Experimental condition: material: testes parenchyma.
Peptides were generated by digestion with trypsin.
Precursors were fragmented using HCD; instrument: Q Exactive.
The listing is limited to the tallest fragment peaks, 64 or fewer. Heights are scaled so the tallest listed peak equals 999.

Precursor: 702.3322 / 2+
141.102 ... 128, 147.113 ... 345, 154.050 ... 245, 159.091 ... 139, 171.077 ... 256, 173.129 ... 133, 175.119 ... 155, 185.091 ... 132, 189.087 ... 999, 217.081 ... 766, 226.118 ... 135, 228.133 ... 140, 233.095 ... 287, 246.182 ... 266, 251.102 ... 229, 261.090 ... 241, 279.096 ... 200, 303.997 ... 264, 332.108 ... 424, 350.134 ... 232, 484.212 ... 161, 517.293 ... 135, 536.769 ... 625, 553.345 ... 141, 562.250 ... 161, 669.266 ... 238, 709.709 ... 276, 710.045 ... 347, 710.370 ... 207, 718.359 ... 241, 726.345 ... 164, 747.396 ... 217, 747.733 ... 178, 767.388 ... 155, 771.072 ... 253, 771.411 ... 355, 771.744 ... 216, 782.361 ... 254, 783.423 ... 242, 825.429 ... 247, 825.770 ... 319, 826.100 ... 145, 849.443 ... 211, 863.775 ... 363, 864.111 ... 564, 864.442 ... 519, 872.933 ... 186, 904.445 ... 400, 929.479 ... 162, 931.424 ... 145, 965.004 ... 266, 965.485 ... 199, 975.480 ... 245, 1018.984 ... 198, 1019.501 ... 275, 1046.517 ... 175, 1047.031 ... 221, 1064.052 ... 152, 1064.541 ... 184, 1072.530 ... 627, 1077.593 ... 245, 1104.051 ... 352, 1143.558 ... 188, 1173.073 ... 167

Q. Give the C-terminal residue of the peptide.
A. It is lysine (K).

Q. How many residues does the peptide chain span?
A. The peptide is 12 residues long.

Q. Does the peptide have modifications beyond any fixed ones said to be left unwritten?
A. None to report.

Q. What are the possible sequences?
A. EMAPAWEELAEK (firm, 99%)

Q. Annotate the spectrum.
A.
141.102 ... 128 ?, 147.113 ... 345 y1, 154.050 ... 245 ?, 159.091 ... 139 immonium W, 171.077 ... 256 ?, 173.129 ... 133 ?, 175.119 ... 155 ?, 185.091 ... 132 ?, 189.087 ... 999 ?, 217.081 ... 766 ?, 226.118 ... 135 ?, 228.133 ... 140 ?, 233.095 ... 287 a2, 246.182 ... 266 ?, 251.102 ... 229 ?, 261.090 ... 241 b2, 279.096 ... 200 ?, 303.997 ... 264 ?, 332.108 ... 424 ?, 350.134 ... 232 ?, 484.212 ... 161 ?, 517.293 ... 135 ?, 536.769 ... 625 y9++, 553.345 ... 141 ?, 562.250 ... 161 ?, 669.266 ... 238 ?, 709.709 ... 276 ?, 710.045 ... 347 ?, 710.370 ... 207 ?, 718.359 ... 241 y6, 726.345 ... 164 ?, 747.396 ... 217 ?, 747.733 ... 178 ?, 767.388 ... 155 ?, 771.072 ... 253 ?, 771.411 ... 355 ?, 771.744 ... 216 ?, 782.361 ... 254 ?, 783.423 ... 242 ?, 825.429 ... 247 ?, 825.770 ... 319 ?, 826.100 ... 145 ?, 849.443 ... 211 ?, 863.775 ... 363 ?, 864.111 ... 564 ?, 864.442 ... 519 ?, 872.933 ... 186 ?, 904.445 ... 400 y7, 929.479 ... 162 ?, 931.424 ... 145 ?, 965.004 ... 266 ?, 965.485 ... 199 ?, 975.480 ... 245 y8, 1018.984 ... 198 ?, 1019.501 ... 275 ?, 1046.517 ... 175 ?, 1047.031 ... 221 ?, 1064.052 ... 152 ?, 1064.541 ... 184 ?, 1072.530 ... 627 y9, 1077.593 ... 245 ?, 1104.051 ... 352 ?, 1143.558 ... 188 y10, 1173.073 ... 167 ?

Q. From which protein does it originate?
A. protein disulfide-isomerase (PDIA2, F1N602), residues 568 to 579.

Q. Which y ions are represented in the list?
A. y1, y6, y7, y8, y9 and y10.

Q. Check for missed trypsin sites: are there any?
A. Count: 0.